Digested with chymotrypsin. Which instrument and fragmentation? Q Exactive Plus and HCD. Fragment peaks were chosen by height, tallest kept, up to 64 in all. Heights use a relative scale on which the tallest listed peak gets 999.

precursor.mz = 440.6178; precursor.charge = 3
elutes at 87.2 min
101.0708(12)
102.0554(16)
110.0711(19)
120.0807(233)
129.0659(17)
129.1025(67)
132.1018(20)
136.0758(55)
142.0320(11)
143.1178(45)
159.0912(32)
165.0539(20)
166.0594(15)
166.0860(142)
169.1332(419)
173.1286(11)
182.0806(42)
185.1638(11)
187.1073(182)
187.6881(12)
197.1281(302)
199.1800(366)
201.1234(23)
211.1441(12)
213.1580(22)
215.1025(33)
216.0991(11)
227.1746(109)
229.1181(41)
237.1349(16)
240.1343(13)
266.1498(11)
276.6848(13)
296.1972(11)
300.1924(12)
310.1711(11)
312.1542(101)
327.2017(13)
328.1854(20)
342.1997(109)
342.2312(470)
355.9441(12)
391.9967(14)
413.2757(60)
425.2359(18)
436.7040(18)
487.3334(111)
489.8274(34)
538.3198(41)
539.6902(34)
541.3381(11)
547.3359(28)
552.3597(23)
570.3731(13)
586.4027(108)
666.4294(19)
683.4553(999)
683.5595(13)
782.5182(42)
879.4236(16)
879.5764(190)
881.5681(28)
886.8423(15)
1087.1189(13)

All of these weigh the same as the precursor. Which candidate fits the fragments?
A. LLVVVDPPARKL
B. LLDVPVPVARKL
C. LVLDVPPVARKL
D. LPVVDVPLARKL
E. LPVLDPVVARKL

Which one? B, LLDVPVPVARKL.

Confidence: almost certain, 99%
Fragment matches:
  132.1018 y(1)
  169.1332 internal VP-CO
  187.1073 internal DV-CO
  197.1281 internal VP
  199.1800 a(2)
  201.1234 internal LD-CO
  215.1025 internal DV
  227.1746 b(2)
  229.1181 internal LD
  296.1972 internal VPV
  312.1542 internal DVP
  328.1854 internal LDV
  342.1997 b(3)
  342.2312 y(6)++
  425.2359 internal LDVP
  487.3334 y(4)
  489.8274 y(9)++
  538.3198 b(5)
  547.3359 y(10)++
  552.3597 internal PVARK
  586.4027 y(5)
  666.4294 y(6)-NH3
  683.4553 y(6)
  782.5182 y(7)
  879.5764 y(8)